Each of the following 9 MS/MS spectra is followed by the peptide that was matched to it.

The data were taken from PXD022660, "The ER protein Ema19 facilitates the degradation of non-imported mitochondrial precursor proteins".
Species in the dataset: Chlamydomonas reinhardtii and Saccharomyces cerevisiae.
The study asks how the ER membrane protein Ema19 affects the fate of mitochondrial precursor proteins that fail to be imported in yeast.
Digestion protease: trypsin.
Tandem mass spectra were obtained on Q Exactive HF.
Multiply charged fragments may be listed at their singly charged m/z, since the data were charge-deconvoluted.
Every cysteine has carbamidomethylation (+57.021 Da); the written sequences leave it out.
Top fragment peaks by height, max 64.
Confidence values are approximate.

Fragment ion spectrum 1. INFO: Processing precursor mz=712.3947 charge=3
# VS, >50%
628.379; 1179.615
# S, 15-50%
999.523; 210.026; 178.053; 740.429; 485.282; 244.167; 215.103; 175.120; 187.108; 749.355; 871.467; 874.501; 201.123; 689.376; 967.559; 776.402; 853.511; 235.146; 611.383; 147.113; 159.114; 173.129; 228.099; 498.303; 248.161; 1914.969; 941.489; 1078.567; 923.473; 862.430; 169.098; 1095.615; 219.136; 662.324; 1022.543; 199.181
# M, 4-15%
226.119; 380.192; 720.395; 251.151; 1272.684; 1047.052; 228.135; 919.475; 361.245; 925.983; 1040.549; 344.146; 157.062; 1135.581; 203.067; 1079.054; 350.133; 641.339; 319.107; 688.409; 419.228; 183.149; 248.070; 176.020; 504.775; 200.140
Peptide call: VDEPIKSATVQNLEIHITK
Estimated confidence: 99%
Share of listed intensity explained: 29%; Species: Saccharomyces cerevisiae; Measured neutral mass: 2134.162 Da
Marked peaks: 740.429 [y_6]; 215.103 [b_2]; 187.108 [a_2]; 689.376 [b_13-H2O++]; 967.559 [y_8]; 853.511 [y_7]; 611.383 [y_5]; 147.113 [y_1]; 498.303 [y_4]; 248.161 [y_2]; 941.489 [b_9]; 923.473 [b_9-H2O]; 1095.615 [y_9]; 1022.543 [b_10-H2O]; 380.192 [int(EIH)]; 361.245 [y_3]; 1040.549 [b_10]; 344.146 [b_3]

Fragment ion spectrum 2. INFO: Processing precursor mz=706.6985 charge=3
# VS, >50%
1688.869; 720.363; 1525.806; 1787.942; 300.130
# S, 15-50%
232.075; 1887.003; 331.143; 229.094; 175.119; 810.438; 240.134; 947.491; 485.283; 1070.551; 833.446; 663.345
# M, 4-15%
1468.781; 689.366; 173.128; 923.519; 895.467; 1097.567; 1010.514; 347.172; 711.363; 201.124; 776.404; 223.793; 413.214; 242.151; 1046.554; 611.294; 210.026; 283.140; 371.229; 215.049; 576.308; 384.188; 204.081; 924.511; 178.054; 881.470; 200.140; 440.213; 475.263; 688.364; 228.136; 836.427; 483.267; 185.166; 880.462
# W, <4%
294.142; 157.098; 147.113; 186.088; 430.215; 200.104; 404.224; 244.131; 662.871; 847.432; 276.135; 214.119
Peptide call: ACVVYGGSPIGNQLREIER
Estimated confidence: 90%
Share of listed intensity explained: 49%; Species: Saccharomyces cerevisiae; Measured neutral mass: 2117.074 Da
Marked peaks: 1688.869 [y_15]; 1525.806 [y_14]; 1787.942 [y_16]; 300.130 [int(GNQ)]; 232.075 [b_2]; 1887.003 [y_17]; 331.143 [b_3]; 175.119 [y_1]; 1468.781 [y_13]; 1097.567 [y_9-NH3]; 413.214 [int(IGNQ)]; 242.151 [int(QL)]; 204.081 [a_2]; 836.427 [y_15-NH3++]; 430.215 [b_4]; 662.871 [y_11++]

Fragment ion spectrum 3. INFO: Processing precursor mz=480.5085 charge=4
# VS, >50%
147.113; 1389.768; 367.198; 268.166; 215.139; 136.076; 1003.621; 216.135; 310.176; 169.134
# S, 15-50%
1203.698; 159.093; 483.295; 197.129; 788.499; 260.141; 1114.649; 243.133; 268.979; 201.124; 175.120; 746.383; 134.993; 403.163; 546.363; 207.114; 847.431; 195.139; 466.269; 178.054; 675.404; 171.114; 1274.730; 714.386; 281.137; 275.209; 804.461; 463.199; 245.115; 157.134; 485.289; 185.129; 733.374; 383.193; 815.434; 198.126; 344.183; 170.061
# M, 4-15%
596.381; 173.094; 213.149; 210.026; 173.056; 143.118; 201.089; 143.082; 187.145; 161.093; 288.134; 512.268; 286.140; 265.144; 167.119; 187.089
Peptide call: IETWDAAESKLESALKK
Estimated confidence: 99%
Share of listed intensity explained: 34%; Species: Saccharomyces cerevisiae; Measured neutral mass: 1918.005 Da
Marked peaks: 147.113 [y_1]; 1389.768 [y_13]; 215.139 [a_2]; 1003.621 [y_9]; 1203.698 [y_11]; 159.093 [imm. W]; 788.499 [y_7]; 1114.649 [y_10-H2O]; 243.133 [b_2]; 403.163 [int(TWD)]; 546.363 [y_5]; 675.404 [y_6]; 1274.730 [y_12]; 275.209 [y_2]; 344.183 [b_3]

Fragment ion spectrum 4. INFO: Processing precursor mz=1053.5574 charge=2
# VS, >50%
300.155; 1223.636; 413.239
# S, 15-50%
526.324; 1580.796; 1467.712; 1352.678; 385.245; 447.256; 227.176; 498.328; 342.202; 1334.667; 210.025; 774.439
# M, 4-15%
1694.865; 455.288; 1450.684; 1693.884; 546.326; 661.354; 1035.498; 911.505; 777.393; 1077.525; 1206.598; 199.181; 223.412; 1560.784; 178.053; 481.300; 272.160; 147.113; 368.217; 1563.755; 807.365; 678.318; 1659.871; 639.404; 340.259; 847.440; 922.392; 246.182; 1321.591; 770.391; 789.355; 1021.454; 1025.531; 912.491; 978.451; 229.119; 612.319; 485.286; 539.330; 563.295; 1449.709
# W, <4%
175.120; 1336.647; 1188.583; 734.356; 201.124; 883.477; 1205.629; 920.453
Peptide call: ADILLLDEPTNHLDVSNVK
Estimated confidence: 99%
Share of listed intensity explained: 82%; Species: Saccharomyces cerevisiae; Measured neutral mass: 2105.100 Da
Marked peaks: 300.155 [b_3]; 1223.636 [y_11]; 413.239 [b_4]; 526.324 [b_5]; 1580.796 [y_14]; 1467.712 [y_13]; 1352.678 [y_12]; 385.245 [a_4]; 447.256 [y_4]; 227.176 [int(IL)]; 498.328 [a_5]; 342.202 [int(DIL)]; 1334.667 [y_12-H2O]; 774.439 [y_7]; 455.288 [int(DILL)]; 1450.684 [y_13-NH3]; 1693.884 [y_15]; 546.326 [y_5]; 661.354 [y_6]; 911.505 [y_8]; 1206.598 [y_11-NH3]; 199.181 [int(IL-CO)]; 1560.784 [b_14]; 272.160 [a_3]; 147.113 [y_1]; 1563.755 [y_14-NH3]; 678.318 [int(PTNHLD)]; 1659.871 [b_15]; 639.404 [b_6]; 340.259 [int(ILL)]; 847.440 [y_15++]; 246.182 [y_2]; 1025.531 [y_9]; 229.119 [int(DI)]; 612.319 [y_11++]; 563.295 [int(PTNHL)]; 1449.709 [y_13-H2O]; 734.356 [y_13++]; 201.124 [int(DI-CO)]; 883.477 [b_8]; 1205.629 [y_11-H2O]

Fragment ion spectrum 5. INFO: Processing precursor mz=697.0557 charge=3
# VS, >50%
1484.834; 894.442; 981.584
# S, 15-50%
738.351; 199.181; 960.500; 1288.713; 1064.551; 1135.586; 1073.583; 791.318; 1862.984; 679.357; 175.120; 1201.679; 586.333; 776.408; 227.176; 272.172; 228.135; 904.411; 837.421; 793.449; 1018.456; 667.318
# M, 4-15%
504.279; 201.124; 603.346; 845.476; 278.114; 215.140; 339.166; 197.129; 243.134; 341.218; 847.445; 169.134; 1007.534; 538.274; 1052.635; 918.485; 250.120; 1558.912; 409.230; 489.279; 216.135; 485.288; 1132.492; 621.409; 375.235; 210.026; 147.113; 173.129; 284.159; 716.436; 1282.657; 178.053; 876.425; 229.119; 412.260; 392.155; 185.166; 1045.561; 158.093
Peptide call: ILNYTPVSKIDEIVEISR
Estimated confidence: 99%
Share of listed intensity explained: 38%; Species: Saccharomyces cerevisiae; Measured neutral mass: 2088.145 Da
Marked peaks: 1484.834 [y_13]; 199.181 [a_2]; 960.500 [y_8]; 1288.713 [y_11]; 1073.583 [y_9]; 1862.984 [y_16]; 175.120 [y_1]; 1201.679 [y_10]; 227.176 [b_2]; 793.449 [b_14++]; 504.279 [b_4]; 603.346 [y_5]; 845.476 [y_7]; 341.218 [b_3]; 375.235 [y_3]; 284.159 [int(PVS)]; 716.436 [y_6]; 158.093 [y_1-NH3]

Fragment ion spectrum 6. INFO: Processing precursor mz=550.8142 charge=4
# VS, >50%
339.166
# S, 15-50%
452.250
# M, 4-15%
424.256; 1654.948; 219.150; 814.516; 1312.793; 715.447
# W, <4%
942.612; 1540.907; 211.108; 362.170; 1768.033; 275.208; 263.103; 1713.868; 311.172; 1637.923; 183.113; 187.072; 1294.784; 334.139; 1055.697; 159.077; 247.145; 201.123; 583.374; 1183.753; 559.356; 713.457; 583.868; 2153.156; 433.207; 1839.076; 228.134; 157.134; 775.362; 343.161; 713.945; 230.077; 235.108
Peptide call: VFDALNDLEQLKVGVNAVKK
Estimated confidence: 99%
Share of listed intensity explained: 30%; Species: Saccharomyces cerevisiae; Measured neutral mass: 2199.228 Da
Marked peaks: 1654.948 [y_15]; 219.150 [a_2]; 814.516 [y_8]; 1312.793 [y_12]; 715.447 [y_7]; 942.612 [y_9]; 1540.907 [y_14]; 362.170 [b_3]; 1768.033 [y_16]; 275.208 [y_2]; 1637.923 [y_15-NH3]; 1294.784 [y_12-H2O]; 334.139 [int(FDA)]; 1055.697 [y_10]; 247.145 [b_2]; 1183.753 [y_11]; 559.356 [y_5]; 583.868 [y_11-NH3++]; 433.207 [b_4]; 1839.076 [y_17]; 775.362 [b_7]; 343.161 [int(LND)]

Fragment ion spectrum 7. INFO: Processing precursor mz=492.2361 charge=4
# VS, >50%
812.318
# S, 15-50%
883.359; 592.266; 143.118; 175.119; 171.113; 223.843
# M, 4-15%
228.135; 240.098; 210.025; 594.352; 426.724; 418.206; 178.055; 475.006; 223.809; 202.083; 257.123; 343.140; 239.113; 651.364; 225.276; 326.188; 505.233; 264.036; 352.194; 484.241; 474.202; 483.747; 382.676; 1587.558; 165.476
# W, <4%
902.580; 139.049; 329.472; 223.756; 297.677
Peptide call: QQINSNNNSNSNGPGHKR
Estimated confidence: 90%
Share of listed intensity explained: 22%; Species: Saccharomyces cerevisiae; Measured neutral mass: 1964.915 Da
Marked peaks: 175.119 [y_1]; 240.098 [b_2-NH3]; 594.352 [y_5]; 426.724 [y_8++]; 418.206 [y_8-NH3++]; 257.123 [b_2]; 239.113 [b_2-H2O]; 651.364 [y_6]; 326.188 [y_6++]; 352.194 [b_3-H2O]; 483.747 [y_9++]; 297.677 [y_5++]

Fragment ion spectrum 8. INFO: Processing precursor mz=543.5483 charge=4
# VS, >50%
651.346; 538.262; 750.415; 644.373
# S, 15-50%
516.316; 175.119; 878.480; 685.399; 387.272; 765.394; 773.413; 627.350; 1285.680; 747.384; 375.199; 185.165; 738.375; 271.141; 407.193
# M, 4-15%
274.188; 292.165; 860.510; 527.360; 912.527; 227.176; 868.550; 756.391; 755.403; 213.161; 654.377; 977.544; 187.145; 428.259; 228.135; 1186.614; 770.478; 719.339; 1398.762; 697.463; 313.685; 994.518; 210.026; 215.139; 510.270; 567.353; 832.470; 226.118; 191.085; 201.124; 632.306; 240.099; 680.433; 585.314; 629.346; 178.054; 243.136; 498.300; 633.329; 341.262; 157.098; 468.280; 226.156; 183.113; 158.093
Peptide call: YKDPQSPKIEVLEQELVR
Estimated confidence: 99%
Share of listed intensity explained: 37%; Species: Saccharomyces cerevisiae; Measured neutral mass: 2170.164 Da
Marked peaks: 644.373 [y_5]; 516.316 [y_4]; 175.119 [y_1]; 387.272 [y_3]; 773.413 [y_6]; 627.350 [y_16+++]; 1285.680 [b_11]; 407.193 [b_3]; 274.188 [y_2]; 292.165 [b_2]; 756.391 [y_6-NH3]; 755.403 [y_6-H2O]; 1186.614 [b_10]; 719.339 [b_6]; 1398.762 [b_12]; 313.685 [y_5-H2O++]; 567.353 [int(PKIEV)]; 632.306 [b_5]; 680.433 [int(PKIEVL)]; 498.300 [y_4-H2O]; 633.329 [b_16+++]; 468.280 [int(PKIE)]; 158.093 [y_1-NH3]

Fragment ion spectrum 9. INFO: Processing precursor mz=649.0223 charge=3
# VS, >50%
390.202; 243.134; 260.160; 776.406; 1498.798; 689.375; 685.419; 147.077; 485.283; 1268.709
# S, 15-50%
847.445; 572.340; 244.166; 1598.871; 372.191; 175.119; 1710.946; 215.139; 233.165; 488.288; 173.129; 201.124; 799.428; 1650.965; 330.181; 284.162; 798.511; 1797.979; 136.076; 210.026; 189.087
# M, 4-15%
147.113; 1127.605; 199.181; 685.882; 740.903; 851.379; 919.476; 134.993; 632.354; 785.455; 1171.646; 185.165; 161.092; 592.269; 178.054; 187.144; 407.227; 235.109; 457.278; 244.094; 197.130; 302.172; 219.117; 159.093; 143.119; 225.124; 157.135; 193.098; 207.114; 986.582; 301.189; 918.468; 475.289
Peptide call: FSLVETPGKNEAEIVRR
Estimated confidence: 85%
Share of listed intensity explained: 18%; Species: Saccharomyces cerevisiae; Measured neutral mass: 1944.045 Da
Marked peaks: 1498.798 [y_13]; 1268.709 [y_11]; 175.119 [y_1]; 1710.946 [y_15]; 799.428 [y_14++]; 330.181 [b_3-H2O]; 1797.979 [y_16]; 740.903 [y_13-H2O++]; 1171.646 [y_10]; 235.109 [b_2]; 207.114 [a_2]